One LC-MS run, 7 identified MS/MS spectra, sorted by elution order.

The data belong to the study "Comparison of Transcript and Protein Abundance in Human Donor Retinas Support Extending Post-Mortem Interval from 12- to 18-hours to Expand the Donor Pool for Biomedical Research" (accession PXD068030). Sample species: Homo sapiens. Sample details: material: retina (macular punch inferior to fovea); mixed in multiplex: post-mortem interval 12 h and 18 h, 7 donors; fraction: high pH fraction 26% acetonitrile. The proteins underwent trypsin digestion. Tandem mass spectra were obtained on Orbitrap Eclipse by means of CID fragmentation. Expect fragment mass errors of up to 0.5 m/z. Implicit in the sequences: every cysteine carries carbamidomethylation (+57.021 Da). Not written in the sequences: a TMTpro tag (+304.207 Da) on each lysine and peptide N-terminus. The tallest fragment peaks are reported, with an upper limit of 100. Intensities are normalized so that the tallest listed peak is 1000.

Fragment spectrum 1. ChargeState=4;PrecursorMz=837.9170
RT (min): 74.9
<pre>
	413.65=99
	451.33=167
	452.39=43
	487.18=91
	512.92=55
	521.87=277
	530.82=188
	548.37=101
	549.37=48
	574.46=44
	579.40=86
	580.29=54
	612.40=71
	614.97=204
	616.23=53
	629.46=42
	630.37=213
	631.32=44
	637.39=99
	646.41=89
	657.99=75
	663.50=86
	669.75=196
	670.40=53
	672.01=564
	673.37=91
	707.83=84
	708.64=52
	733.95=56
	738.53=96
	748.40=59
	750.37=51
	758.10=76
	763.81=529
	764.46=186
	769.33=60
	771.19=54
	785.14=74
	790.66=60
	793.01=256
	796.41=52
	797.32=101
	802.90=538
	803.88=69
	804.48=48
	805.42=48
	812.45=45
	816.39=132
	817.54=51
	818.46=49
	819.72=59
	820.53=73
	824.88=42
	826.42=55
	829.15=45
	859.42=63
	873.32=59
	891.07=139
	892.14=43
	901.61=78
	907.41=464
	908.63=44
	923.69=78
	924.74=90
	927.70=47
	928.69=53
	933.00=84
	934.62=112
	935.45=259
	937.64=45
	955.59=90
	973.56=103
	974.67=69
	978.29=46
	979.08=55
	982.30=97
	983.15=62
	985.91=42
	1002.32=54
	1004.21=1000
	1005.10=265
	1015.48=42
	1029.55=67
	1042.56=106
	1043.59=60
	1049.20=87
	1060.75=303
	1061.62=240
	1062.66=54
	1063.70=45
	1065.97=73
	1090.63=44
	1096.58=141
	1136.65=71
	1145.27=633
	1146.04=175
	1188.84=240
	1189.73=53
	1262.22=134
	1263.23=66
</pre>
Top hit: HTSPVFSPANPESSMEDCLAHLGEK [near certain, 99%]
Fragment annotation: y1 = 451.33; y1 iso1 = 452.39; b7 2+ = 530.82; b8 2+ = 579.40; b3-H2O = 612.40; b9 2+ = 614.97; b3 = 630.37; b3 iso1 = 631.32; y3 = 637.39; b10 2+ = 672.01; y16 3+ = 707.83; y10 2+ = 738.53; y4 = 750.37; y18 3+ = 763.81; y19 3+ = 793.01; b5 = 826.42; y13 2+ = 891.07; y22 3+ = 907.41; y14 2+ or b6-H2O = 955.59; b6 = 973.56; b6 iso1 = 974.67; y15 2+ = 1004.21; b7-H2O = 1042.56; b7-H2O iso1 = 1043.59; b7 or y16 2+ = 1060.75; y17 2+ = 1096.58; y18 2+ = 1145.27; y19 2+ = 1188.84; y20 2+ = 1262.22

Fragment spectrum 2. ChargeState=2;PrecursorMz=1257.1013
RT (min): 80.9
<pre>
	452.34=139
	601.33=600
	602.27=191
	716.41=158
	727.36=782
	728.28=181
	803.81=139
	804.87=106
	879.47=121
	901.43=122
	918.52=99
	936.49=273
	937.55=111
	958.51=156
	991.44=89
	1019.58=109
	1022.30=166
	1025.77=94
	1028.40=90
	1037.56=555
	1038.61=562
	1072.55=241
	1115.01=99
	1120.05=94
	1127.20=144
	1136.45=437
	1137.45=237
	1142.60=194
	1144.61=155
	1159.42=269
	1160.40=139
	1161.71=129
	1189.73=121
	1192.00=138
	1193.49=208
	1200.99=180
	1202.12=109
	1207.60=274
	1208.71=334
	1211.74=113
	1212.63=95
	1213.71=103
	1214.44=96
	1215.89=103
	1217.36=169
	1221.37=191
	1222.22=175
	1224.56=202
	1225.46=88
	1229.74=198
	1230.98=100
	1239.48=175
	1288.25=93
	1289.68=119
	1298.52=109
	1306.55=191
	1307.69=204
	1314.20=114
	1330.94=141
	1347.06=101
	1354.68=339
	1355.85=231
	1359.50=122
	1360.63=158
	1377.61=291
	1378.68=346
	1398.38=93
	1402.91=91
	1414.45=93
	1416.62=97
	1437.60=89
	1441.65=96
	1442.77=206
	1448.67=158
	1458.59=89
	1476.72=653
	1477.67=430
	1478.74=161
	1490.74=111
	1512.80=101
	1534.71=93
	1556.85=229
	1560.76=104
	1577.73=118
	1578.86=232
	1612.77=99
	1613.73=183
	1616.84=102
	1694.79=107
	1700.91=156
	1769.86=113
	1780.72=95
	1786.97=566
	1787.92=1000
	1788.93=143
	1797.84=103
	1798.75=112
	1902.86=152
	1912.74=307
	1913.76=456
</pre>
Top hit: FCDSSGNSFAVTGYDLAEIR [near certain, 99%]
Fragment annotation: b1 = 452.34; y5 = 601.33; y5 iso1 = 602.27; y6 = 716.41; b3 = 727.36; b3 iso1 = 728.28; y7 = 879.47; b5 = 901.43; y8 = 936.49; y8 iso1 = 937.55; b6 = 958.51; y9 = 1037.56; b7 = 1072.55; y10 = 1136.45; y10 iso1 = 1137.45; b8 = 1159.42; b8 iso1 = 1160.40; y11 = 1207.60; b9 = 1306.55; y12 = 1354.68; y12 iso1 = 1355.85; b10-H2O = 1359.50; b10-NH3 = 1360.63; b10 = 1377.61; y13 = 1441.65; a11 = 1448.67; b11-H2O = 1458.59; b11 = 1476.72; b11 iso1 = 1477.67; b12-NH3 = 1560.76; b12 = 1577.73; y15 = 1612.77; y17 = 1786.97; b14 = 1797.84; b14 iso1 = 1798.75; b15 = 1912.74

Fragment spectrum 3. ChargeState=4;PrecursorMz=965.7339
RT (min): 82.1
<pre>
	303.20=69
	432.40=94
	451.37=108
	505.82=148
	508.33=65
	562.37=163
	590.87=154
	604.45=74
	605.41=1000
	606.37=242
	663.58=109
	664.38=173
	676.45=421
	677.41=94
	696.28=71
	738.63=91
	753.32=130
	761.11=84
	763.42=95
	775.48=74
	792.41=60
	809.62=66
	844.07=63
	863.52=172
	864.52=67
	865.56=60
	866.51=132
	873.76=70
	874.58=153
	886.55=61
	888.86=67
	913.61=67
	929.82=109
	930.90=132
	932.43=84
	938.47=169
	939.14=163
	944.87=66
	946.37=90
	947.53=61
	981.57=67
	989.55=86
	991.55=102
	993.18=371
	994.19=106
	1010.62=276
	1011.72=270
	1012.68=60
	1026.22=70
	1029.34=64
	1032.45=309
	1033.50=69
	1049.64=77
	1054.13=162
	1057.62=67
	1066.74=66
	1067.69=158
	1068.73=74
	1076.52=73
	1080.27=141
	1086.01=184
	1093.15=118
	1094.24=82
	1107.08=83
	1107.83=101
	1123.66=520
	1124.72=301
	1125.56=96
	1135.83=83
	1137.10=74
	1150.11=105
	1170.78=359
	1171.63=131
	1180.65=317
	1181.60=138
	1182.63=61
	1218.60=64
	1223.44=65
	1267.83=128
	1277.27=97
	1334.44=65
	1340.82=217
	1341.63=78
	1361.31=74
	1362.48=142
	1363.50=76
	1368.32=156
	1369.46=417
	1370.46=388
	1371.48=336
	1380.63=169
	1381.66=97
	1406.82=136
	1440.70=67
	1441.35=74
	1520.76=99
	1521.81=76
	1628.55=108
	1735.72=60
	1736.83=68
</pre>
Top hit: NSSAQAFLGPENPEEPYLDGINYNCVAPGK [near certain, 99%]
Fragment annotation: y3 2+ = 303.20; b6 2+ = 432.40; y1 = 451.37; b7 2+ = 505.82; y2 = 508.33; b8 2+ = 562.37; b9 2+ = 590.87; y3 = 605.41; y3 iso1 = 606.37; b4 = 664.38; y4 = 676.45; y4 iso1 = 677.41; y5 = 775.48; b5 = 792.41; b6 = 863.52; b6 iso1 = 864.52; b15 2+ = 938.47; y15 2+ = 993.18; b7 = 1010.62; y7 = 1049.64; y16 2+ = 1057.62; b8 = 1123.66; b8 iso1 = 1124.72; y18 2+ = 1170.78; b9 = 1180.65; b9 iso1 = 1181.60; y19-H2O 2+ = 1218.60; b21 2+ = 1267.83; y21 2+ = 1340.82; y22 2+ = 1369.46; b11 = 1406.82; b12 = 1520.76; b12 iso1 = 1521.81; b27 2+ = 1628.55

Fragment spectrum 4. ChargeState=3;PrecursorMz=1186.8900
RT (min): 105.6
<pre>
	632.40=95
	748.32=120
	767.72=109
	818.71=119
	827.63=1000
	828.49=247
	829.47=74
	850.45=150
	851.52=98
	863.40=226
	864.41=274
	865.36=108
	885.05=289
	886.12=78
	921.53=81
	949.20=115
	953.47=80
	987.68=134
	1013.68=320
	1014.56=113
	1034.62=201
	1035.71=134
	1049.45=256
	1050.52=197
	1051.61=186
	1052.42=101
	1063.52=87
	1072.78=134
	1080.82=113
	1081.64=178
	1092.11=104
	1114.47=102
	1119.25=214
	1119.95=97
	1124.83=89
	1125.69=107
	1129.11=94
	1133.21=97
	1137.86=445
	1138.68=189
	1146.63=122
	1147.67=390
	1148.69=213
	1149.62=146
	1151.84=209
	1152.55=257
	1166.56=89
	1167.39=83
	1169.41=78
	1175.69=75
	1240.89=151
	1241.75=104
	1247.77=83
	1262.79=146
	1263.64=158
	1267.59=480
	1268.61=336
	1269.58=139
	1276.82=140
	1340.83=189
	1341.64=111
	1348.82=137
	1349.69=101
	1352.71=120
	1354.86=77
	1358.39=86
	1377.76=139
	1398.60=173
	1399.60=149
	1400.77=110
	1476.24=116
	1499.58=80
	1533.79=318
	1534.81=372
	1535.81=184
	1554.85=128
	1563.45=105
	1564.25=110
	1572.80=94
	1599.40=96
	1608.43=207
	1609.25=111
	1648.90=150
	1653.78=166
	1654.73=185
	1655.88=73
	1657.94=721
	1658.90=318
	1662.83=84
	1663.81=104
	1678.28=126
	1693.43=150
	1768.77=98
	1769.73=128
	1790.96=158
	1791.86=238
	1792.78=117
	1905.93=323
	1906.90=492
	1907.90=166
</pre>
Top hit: VLDMTGLLDDGVEQDPGTMSMWDCTAAVAR [near certain, 99%]
Fragment annotation: b3 = 632.40; y7 = 748.32; y15 2+ = 827.63; y8 = 863.40; b5 = 864.41; b5 iso1 = 865.36; y16 2+ = 885.05; b6 = 921.53; y17 2+ = 949.20; b15 2+ = 953.47; y18 2+ = 1013.68; b7 = 1034.62; b7 iso1 = 1035.71; y9 = 1049.45; y9 iso1 = 1050.52; b19-H2O 2+ = 1137.86; b19 2+ = 1146.63; b8 = 1147.67; b8 iso1 = 1148.69; b9 = 1262.79; y11 = 1267.59; y11 iso1 = 1268.61; b22 2+ = 1348.82; b10 = 1377.76; y12 = 1398.60; y12 iso1 = 1399.60; y13 = 1499.58; b12 = 1533.79; b12 iso1 = 1534.81; y15 = 1653.78; y15 iso1 = 1654.73; b13 = 1662.83; b13 iso1 = 1663.81; y16 = 1768.77; y16 iso1 = 1769.73; b14 = 1790.96; b15 = 1905.93

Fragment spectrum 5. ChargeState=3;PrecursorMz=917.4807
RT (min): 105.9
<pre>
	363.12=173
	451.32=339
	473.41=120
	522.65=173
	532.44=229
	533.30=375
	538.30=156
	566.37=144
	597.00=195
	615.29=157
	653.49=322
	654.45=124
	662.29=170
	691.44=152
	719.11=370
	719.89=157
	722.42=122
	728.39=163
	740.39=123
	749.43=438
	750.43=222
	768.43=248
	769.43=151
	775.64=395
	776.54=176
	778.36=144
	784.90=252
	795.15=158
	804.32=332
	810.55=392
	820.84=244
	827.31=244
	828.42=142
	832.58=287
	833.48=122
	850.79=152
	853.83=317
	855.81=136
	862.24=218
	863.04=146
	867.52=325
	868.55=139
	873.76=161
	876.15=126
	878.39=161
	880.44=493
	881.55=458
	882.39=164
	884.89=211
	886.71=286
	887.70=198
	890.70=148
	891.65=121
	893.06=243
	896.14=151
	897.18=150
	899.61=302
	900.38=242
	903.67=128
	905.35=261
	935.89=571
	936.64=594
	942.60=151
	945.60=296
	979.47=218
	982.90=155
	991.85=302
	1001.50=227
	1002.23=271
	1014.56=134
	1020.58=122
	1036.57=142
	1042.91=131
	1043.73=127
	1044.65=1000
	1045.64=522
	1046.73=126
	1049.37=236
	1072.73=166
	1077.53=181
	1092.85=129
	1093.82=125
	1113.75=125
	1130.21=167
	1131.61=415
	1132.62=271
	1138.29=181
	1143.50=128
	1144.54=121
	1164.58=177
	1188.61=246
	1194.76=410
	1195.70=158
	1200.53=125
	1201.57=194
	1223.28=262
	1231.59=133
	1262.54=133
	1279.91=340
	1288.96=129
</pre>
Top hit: LVEEGIVSPSDLDLVMSEGLGMR [near certain, 99%]
Fragment annotation: y3 = 363.12; y5 = 533.30; y6 = 662.29; y7 = 749.43; y7 iso1 = 750.43; b4 = 775.64; b4 iso1 = 776.54; y15 2+ = 810.55; b5 = 832.58; b5 iso1 = 833.48; y16 2+ = 853.83; y8 = 880.44; b14 2+ = 886.71; y17 2+ = 903.67; b15 2+ = 935.89; b6 = 945.60; y9 = 979.47; b7 = 1044.65; b7 iso1 = 1045.64; b8 = 1131.61; b8 iso1 = 1132.62; b19 2+ = 1138.29; b20 2+ = 1194.76; b21 2+ = 1223.28; b22-H2O 2+ = 1279.91; b22 2+ = 1288.96

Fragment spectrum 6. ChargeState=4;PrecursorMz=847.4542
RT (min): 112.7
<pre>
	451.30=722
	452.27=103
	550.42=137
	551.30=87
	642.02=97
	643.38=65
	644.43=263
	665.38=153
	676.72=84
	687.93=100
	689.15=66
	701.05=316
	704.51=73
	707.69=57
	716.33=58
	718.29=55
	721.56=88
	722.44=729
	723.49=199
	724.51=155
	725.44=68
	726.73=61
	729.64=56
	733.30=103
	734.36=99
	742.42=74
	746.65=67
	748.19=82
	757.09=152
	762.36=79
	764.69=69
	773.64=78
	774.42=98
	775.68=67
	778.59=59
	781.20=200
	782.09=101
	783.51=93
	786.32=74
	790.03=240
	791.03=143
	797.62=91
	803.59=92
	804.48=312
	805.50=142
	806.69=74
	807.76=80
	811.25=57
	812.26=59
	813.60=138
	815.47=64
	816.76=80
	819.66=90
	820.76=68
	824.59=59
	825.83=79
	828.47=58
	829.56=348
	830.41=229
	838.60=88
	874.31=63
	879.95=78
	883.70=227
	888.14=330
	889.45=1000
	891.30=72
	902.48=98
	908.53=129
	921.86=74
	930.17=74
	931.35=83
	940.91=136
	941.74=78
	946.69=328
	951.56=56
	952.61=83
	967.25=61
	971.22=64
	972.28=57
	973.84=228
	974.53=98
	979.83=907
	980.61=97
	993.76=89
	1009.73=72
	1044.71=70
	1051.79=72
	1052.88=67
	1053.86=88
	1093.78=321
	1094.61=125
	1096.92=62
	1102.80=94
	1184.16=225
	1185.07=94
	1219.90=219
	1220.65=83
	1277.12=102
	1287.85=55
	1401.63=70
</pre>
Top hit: GLDLTPEAEGIQFVENSVYANIGDVK [very likely, 90%]
Fragment annotation: y1 = 451.30; y1 iso1 = 452.27; y2 = 550.42; y9 2+ = 642.02; y3 = 665.38; b11 2+ = 701.05; y4-H2O = 704.51; y4 = 722.44; y4 iso1 = 723.49; y11 2+ = 742.42; b5 = 804.48; b5 iso1 = 805.50; b13-H2O 2+ = 829.56; b13 2+ = 838.60; b14 2+ = 888.14; y14 2+ = 930.17; b15 2+ = 952.61; b18-H2O 2+ = 1093.78; b18 2+ = 1102.80; b19 2+ = 1184.16; b20 2+ = 1219.90; b21 2+ = 1277.12

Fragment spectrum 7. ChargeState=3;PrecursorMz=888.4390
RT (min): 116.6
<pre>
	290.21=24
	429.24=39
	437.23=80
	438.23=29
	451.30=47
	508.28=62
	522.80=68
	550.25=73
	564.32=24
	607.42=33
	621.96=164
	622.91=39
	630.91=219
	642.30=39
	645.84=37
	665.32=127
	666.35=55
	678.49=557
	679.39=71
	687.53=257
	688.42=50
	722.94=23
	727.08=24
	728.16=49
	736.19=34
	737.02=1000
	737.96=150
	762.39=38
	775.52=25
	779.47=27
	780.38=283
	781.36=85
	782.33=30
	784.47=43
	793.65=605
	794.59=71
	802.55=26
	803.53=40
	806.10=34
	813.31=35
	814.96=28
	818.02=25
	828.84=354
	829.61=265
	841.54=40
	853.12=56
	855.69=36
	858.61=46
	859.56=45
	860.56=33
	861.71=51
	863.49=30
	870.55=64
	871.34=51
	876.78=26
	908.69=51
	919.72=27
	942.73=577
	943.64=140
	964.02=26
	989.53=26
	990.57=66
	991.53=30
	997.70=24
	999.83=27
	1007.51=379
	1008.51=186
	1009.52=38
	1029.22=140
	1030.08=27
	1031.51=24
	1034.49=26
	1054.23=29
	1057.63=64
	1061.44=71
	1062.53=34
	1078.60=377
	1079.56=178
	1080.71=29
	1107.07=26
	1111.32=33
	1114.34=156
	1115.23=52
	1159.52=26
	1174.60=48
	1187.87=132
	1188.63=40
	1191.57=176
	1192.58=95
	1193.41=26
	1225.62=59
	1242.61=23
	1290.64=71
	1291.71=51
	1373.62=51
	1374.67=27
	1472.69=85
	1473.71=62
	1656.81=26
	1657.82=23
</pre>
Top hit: CVFM(ox)DADTLVLANIDDLFDR [near certain, 99%]
Fragment annotation: y2 = 290.21; y4 = 550.25; b2 = 564.32; b8 2+ = 630.91; y11 2+ = 645.84; y5 = 665.32; y5 iso1 = 666.35; b9 2+ = 687.53; b10 2+ = 737.02; y6-H2O = 762.39; y6 = 780.38; y6 iso1 = 781.36; b11 2+ = 793.65; b12 2+ = 828.84; b14 2+ = 942.73; y8-H2O = 989.53; y8 = 1007.51; y8 iso1 = 1008.51; b16 2+ = 1057.63; y9 = 1078.60; y9 iso1 = 1079.56; b17 2+ = 1114.34; b7 = 1159.52; y10-NH3 = 1174.60; b18 2+ = 1187.87; y10 = 1191.57; y10 iso1 = 1192.58; b8-H2O = 1242.61; y11 = 1290.64; y11 iso1 = 1291.71; b9 = 1373.62; b9 iso1 = 1374.67; b10 = 1472.69; b10 iso1 = 1473.71; b12 = 1656.81; b12 iso1 = 1657.82